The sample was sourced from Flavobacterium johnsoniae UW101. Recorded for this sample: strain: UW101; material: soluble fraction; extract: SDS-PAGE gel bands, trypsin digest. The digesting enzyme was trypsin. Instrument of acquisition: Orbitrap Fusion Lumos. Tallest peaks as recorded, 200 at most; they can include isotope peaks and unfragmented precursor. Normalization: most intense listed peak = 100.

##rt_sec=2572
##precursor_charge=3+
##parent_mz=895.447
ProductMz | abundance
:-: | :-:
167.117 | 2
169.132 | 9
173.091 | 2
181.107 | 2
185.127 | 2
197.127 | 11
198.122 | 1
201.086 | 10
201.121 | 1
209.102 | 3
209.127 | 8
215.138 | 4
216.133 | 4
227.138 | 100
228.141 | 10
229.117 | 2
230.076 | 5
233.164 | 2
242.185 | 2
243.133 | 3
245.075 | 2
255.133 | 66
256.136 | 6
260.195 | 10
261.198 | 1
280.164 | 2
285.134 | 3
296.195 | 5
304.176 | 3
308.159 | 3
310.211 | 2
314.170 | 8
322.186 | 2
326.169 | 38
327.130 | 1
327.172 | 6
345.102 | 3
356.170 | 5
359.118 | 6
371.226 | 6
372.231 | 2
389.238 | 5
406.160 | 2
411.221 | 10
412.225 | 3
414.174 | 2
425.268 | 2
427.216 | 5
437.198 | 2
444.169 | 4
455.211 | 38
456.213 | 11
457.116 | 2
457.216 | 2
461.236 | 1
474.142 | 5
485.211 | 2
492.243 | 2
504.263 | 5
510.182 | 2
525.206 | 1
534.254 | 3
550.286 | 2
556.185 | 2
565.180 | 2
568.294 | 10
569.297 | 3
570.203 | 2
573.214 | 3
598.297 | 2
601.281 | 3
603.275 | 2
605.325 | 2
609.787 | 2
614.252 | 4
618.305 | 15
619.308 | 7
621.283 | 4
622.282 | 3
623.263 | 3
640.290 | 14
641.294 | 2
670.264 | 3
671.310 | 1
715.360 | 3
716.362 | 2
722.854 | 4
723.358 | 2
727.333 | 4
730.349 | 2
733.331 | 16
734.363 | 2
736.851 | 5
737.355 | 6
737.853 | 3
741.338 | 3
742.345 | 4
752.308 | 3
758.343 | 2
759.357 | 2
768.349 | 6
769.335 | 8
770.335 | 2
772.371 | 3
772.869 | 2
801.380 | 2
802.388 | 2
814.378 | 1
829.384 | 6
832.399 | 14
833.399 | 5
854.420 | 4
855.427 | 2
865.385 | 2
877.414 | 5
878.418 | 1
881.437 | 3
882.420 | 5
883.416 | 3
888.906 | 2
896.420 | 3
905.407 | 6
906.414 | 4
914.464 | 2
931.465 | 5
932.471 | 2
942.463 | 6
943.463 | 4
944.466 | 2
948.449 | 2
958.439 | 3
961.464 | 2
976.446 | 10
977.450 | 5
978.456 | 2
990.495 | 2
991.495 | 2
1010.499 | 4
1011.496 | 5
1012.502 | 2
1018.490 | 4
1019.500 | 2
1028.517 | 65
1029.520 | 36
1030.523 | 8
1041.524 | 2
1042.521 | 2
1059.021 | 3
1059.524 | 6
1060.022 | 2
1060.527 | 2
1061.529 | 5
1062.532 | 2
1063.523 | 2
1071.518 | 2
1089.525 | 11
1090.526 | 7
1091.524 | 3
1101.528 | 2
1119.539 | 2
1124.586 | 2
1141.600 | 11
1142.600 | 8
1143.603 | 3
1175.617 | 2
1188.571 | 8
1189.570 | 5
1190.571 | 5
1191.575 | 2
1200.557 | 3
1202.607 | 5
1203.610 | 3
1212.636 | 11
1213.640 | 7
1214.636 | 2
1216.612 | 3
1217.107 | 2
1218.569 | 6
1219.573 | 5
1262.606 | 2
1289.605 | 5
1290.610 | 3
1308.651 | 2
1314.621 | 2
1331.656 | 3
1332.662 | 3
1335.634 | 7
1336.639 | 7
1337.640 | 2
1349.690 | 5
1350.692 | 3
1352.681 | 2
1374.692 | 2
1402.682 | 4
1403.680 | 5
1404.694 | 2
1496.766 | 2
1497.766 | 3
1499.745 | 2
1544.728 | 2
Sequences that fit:
1. (+26)-DLAEIFSKEEFHALPVVDNDELK (confidence 90%)
Monoisotopic mass: 2683.3381 Da
Backbone bonds with an ion: 18 of 22
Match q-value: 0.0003
Protein match: CBS domain containing protein (Fjoh_1068, A5FL09)
Species: Flavobacterium johnsoniae
Stretches of unproven order: D1-L2, S7-E9, L22-K23
Fragment assignments: int PV-CO (169.132) | int AE-CO (173.091) | int HA-CO (181.107) | int LA (185.127) | int PV (197.127) | int SK-H2O (198.122) | int AE (201.086) | int HA (209.102) | int EI-CO (215.138) | int SK (216.133) | a2 (227.138) | a2 isotope (228.141) | int DN (230.076) | y2-H2O (242.185) | int EI (243.133) | int DE (245.075) | b2 (255.133) | b2 isotope (256.136) | y2 (260.195) | y2 isotope (261.198) | int FH (285.134) | int PVV (296.195) | b3-H2O (308.159) | int LPV (310.211) | int LAE (314.170) | int HAL (322.186) | b3 (326.169) | b3 isotope (327.172) | int DND (345.102) | int FHA (356.170) | int NDE (359.118) | y3-H2O (371.226) | y3-H2O isotope (372.231) | y3 (389.238) | int EEF (406.160) | int PVVD (411.221) | int PVVD isotope (412.225) | int EFH (414.174) | a4 (427.216) | b4-H2O (437.198) | int VDND (444.169) | b4 (455.211) | b4 isotope (456.213) | b4 2nd isotope (457.216) | int AEIF (461.236) | int DNDE (474.142) | int EFHA (485.211) | int FSKE (492.243) | y4 (504.263) | int KEEF (534.254) | b5-H2O (550.286) | b5 (568.294) | b5 isotope (569.297) | y5-NH3 (601.281) | y5 (618.305) | y5 isotope (619.308) | int PVVDND (640.290) | int PVVDND isotope (641.294) | b6 (715.360) | b6 isotope (716.362) | y6 (733.331) | b12++ (736.851) | b12++ isotope (737.355) | b12++ 2nd isotope (737.853) | b13++ (772.371) | b13++ isotope (772.869) | y7 (832.399) | y7 isotope (833.399) | y8 (931.465) | y8 isotope (932.471) | y9-H2O (1010.499) | y9-NH3 (1011.496) | y9-NH3 isotope (1012.502) | y9 (1028.517) | y9 isotope (1029.520) | y9 2nd isotope (1030.523) | b9-H2O (1041.524) | b9-H2O isotope (1042.521) | y18++ (1059.021) | b9 (1059.524) | b9 isotope (1060.527) | y10 (1141.600) | y10 isotope (1142.600) | y10 2nd isotope (1143.603) | b10 (1188.571) | b10 isotope (1189.570) | b10 2nd isotope (1190.571) | b10 3rd isotope (1191.575) | y11 (1212.636) | y11 isotope (1213.640) | y11 2nd isotope (1214.636) | b11 (1335.634) | b11 isotope (1336.639) | b11 2nd isotope (1337.640) | y12 (1349.690) | y12 isotope (1350.692) | y13 (1496.766) | y13 isotope (1497.766)